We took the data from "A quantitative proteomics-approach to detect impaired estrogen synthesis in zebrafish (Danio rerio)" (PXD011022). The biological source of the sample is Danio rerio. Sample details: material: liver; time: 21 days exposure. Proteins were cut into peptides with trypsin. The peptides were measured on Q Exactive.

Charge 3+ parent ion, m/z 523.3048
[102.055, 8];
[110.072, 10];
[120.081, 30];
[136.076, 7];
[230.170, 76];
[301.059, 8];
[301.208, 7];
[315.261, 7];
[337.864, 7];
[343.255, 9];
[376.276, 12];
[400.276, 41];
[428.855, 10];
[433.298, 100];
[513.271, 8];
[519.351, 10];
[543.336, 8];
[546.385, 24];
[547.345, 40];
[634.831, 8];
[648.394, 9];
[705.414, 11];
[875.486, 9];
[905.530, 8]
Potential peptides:
#1 [TMT6plex]-LGFTGSTEIGK[TMT6plex] (prob. 99%)
Modified residues: a TMT 6/10/11-plex tag on the N-terminus and a TMT 6/10/11-plex tag on K11
Monoisotopic mass: 1566.9023 Da
Explained intensity: 83%
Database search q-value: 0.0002
From protein: 10-formyltetrahydrofolate dehydrogenase (aldh1l1, E3NZ06)
Location: 647-657
Protein's organism: Danio rerio
Observed mass: 1566.893 Da
Residues whose order the peaks leave open: S6-E8
Peak labels:
y2+: 433.30
cleaved tag: 230.17
b2+: 400.28
b3+: 547.35
F immonium: 120.08
y3+: 546.39
y1+: 376.28
b5+: 705.41
a3+: 519.35
b1+: 343.26
b4+: 648.39
b7-H2O+: 875.49
E immonium: 102.06
a1+: 315.26